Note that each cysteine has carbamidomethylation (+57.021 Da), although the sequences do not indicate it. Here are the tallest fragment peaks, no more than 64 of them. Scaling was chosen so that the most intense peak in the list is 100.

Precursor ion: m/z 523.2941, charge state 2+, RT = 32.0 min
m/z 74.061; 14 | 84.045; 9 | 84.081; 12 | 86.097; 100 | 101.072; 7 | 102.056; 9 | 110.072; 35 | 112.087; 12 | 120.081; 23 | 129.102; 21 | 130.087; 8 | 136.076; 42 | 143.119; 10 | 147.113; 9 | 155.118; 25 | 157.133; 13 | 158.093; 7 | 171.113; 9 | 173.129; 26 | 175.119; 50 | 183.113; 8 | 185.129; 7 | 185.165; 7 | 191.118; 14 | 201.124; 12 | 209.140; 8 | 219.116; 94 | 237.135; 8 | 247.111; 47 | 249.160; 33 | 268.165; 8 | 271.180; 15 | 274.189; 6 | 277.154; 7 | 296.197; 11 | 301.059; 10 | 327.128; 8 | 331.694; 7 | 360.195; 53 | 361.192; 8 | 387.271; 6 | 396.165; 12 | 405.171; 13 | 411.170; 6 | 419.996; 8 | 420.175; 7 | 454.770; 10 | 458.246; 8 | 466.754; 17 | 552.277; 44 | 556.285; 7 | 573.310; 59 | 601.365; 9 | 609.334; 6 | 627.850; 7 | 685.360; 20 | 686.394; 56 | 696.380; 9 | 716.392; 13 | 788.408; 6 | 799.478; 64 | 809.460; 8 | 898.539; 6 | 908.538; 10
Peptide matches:
  M(+15.99)VLLGQVNR (99%)
Formula: C44H80N14O13S | Calculated mass: 1044.5750 Da | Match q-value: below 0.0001 | Protein's organism: Frankia alni
Explained peaks:
m/z 74.061; 14 <?> | 84.045; 9 <immonium Q-NH3> | 84.081; 12 <?> | 86.097; 100 <immonium L/I> | 101.072; 7 <immonium Q> | 102.056; 9 <?> | 110.072; 35 <?> | 112.087; 12 <immonium R-NH3> | 120.081; 23 <?> | 129.102; 21 <?> | 130.087; 8 <?> | 136.076; 42 <?> | 143.119; 10 <int LG-CO> | 147.113; 9 <?> | 155.118; 25 <?> | 157.133; 13 <?> | 158.093; 7 <y1-NH3> | 171.113; 9 <int LG> | 173.129; 26 <?> | 175.119; 50 <y1> | 183.113; 8 <b2-CH4SO> | 185.129; 7 <?> | 185.165; 7 <?> | 191.118; 14 <?> | 201.124; 12 <?> | 209.140; 8 <?> | 219.116; 94 <a2> | 237.135; 8 <?> | 247.111; 47 <b2> | 249.160; 33 <?> | 268.165; 8 <?> | 271.180; 15 <?> | 274.189; 6 <?> | 277.154; 7 <?> | 296.197; 11 <b3-CH4SO> | 301.059; 10 <?> | 327.128; 8 <?> | 331.694; 7 <?> | 360.195; 53 <b3> | 361.192; 8 <?> | 387.271; 6 <?> | 396.165; 12 <?> | 405.171; 13 <?> | 411.170; 6 <?> | 419.996; 8 <?> | 420.175; 7 <?> | 454.770; 10 <?> | 458.246; 8 <?> | 466.754; 17 <?> | 552.277; 44 <?> | 556.285; 7 <y5-NH3> | 573.310; 59 <y5> | 601.365; 9 <?> | 609.334; 6 <?> | 627.850; 7 <?> | 685.360; 20 <?> | 686.394; 56 <y6> | 696.380; 9 <?> | 716.392; 13 <?> | 788.408; 6 <?> | 799.478; 64 <y7> | 809.460; 8 <?> | 898.539; 6 <y8> | 908.538; 10 <?>

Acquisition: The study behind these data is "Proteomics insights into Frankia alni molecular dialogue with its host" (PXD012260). The material is from Frankia alni ACN14a. Conditions of this sample: strain: ACN14a. enzyme=trypsin. The data come from Q Exactive.